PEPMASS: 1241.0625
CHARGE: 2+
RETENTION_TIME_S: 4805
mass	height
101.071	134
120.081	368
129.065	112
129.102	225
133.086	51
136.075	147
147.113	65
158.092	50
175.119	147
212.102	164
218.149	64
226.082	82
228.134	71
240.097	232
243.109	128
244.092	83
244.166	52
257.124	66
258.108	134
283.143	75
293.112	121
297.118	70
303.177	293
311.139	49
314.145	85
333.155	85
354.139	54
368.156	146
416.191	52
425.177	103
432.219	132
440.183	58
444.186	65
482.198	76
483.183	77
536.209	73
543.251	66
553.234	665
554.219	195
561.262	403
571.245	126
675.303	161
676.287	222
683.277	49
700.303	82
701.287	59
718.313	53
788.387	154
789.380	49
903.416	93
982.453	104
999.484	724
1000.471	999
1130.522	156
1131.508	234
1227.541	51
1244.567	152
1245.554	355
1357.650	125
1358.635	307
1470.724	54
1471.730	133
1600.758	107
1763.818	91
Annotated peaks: y1 +R = 175.119, y2 +Q = 303.177, y3 +E = 432.219, y4 +E = 561.262, y5 +N = 675.303, y6 +L = 788.387, y7 +N(deam) = 903.416, y8 +P = 1000.471, y9 +M = 1131.508, y10 +N = 1245.554, y11 +L = 1358.635, y12 +I = 1471.730, y13 +E = 1600.758, y14 +Y = 1763.818, b2 +EQ = 258.108, b5 +QNA = 571.245, b6 +F = 718.313, y1-17 = 158.092, y4-18 = 543.251, y8-18 = 982.453, y10-18 = 1227.541, b2-18 = 240.097, b3-18 = 368.156, b4-18 = 482.198, b4-17 = 483.183, b5-18 = 553.234, b5-17 = 554.219, b6-18 = 700.303, b6-17 = 701.287, int(NE-18) = 226.082, int(LN) = 228.134, int(QN) = 243.109, int(NE) = 244.092, int(QQ) = 257.124, int(FY-28) = 283.143, int(YE) = 293.112, int(FY) = 311.139, int(QNA) = 314.145, int(NAF) = 333.155, int(FYE) = 440.183, Q immonium = 101.071, F immonium = 120.081, Y immonium = 136.075
Top hit: EQQNAFYEILNMPN(deam)LNEEQR
P(correct): 60%
Runners-up: EQQNAFYEILNMPNLN(deam)EEQR (prob. 30%); EQQNAFYEILN(deam)MPNLNEEQR (prob. 10%)
Protein's organism: Staphylococcus aureus; Precursor neutral mass: 2480.110 Da

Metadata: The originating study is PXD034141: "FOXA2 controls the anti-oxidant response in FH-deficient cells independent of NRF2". Species of origin: Mus musculus. Conditions of this sample: strain: Fh1fl/fl cell line; material: cells; genotype: wild type (Fh1 floxed); time: 48 hours culture; extract: RIME immunoprecipitation, on-bead tryptic digest. The protease used was trypsin. These are HCD spectra acquired on Q Exactive HF.